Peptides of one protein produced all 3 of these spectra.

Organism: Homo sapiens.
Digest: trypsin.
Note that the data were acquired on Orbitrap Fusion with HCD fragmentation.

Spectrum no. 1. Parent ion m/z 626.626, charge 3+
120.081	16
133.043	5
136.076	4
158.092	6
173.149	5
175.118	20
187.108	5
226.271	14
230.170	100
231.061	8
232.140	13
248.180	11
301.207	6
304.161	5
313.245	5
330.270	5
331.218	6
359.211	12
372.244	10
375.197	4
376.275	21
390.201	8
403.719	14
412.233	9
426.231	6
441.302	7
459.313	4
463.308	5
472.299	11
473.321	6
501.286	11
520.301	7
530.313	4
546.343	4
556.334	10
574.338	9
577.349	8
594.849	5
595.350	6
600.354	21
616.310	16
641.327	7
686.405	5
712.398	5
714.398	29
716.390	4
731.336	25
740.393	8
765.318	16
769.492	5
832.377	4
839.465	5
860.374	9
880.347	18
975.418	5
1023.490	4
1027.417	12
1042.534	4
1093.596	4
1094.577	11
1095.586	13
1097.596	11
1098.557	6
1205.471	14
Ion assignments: 175.118 is y1, 304.161 is y2, 375.197 is y3, 765.318 is y6, 880.347 is y7, 1027.417 is y8, 359.211 is b1, 472.299 is b2, 600.354 is b3, 714.398 is b4, 426.231 is b5^2+, 158.092 is y1-NH3, 331.218 is a1, 686.405 is a4, 120.081 is imm(F), 133.043 is imm(C(cam)), 230.170 is cleaved tag
Suggested sequence: (+229.16)-EIQNHFDTC(+57.02)EAER
Chance of being right: 99%
Next best: nothing close

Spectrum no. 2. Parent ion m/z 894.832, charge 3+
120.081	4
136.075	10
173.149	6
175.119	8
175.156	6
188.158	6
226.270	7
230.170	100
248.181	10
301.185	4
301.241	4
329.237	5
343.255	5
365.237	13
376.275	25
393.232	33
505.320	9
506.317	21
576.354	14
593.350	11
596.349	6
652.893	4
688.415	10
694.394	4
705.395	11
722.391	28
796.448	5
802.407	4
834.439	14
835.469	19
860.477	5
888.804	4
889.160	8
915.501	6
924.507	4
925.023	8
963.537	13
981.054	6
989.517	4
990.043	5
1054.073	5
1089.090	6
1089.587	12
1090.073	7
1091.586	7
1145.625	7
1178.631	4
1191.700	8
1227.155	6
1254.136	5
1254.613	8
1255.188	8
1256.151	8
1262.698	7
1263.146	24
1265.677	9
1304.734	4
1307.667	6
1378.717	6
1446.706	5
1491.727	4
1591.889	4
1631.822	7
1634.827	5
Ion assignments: 376.275 is y1, 505.320 is y2, 576.354 is y3, 705.395 is y4, 834.439 is y5, 1191.700 is y6, 596.349 is y6^2+, 652.893 is y7^2+, 688.415 is y8^2+, 1591.889 is y10, 796.448 is y10^2+, 860.477 is y11^2+, 924.507 is y12^2+, 981.054 is y13^2+, 1089.090 is y15^2+, 1145.625 is y16^2+, 393.232 is b1, 506.317 is b2, 593.350 is b3, 722.391 is b4, 835.469 is b5, 963.537 is b6, 1091.586 is b7, 1178.631 is b8, 1307.667 is b9, 1378.717 is b10, 925.023 is b12^2+, 1054.073 is b14^2+, 1089.587 is b15^2+, 915.501 is y12-H2O^2+, 365.237 is a1, 694.394 is a4, 889.160 is parent-NH3^3+, 136.075 is imm(Y), 230.170 is cleaved tag
Suggested sequence: (+229.16)-YLSELQQSEALK(+229.16)EEAEK(+229.16)
Chance of being right: 99%
Next best: nothing close

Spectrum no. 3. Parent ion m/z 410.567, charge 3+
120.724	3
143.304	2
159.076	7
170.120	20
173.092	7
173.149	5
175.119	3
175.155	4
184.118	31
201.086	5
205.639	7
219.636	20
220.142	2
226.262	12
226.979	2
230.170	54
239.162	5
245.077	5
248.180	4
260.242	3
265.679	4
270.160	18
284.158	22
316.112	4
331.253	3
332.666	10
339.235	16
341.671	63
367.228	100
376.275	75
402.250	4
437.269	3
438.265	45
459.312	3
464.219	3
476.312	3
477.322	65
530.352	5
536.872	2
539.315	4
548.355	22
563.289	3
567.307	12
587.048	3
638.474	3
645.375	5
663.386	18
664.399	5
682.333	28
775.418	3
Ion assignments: 376.275 is y1, 477.322 is y2, 239.162 is y2^2+, 548.355 is y3, 663.386 is y4, 367.228 is b1, 184.118 is b1^2+, 438.265 is b2, 219.636 is b2^2+, 567.307 is b3, 284.158 is b3^2+, 682.333 is b4, 341.671 is b4^2+, 459.312 is y2-H2O, 530.352 is y3-H2O, 265.679 is y3-H2O^2+, 645.375 is y4-H2O, 332.666 is b4-H2O^2+, 339.235 is a1, 539.315 is a3, 173.092 is internal-AT, 201.086 is internal-AE, 245.077 is internal-ED, 316.112 is internal-AED, 230.170 is cleaved tag
Suggested sequence: (+229.16)-HAEDATK(+229.16)
Chance of being right: 99%
Next best: nothing close

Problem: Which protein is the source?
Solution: Centrosomal protein of 128 kDa (CEP128, Q6ZU80).

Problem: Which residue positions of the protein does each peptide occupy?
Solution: EIQNHFDTCEAER (425-437), HAEDATK (450-456), YLSELQQSEALKEEAEK (461-477).

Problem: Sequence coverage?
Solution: 37 of 1094 residues covered (3%).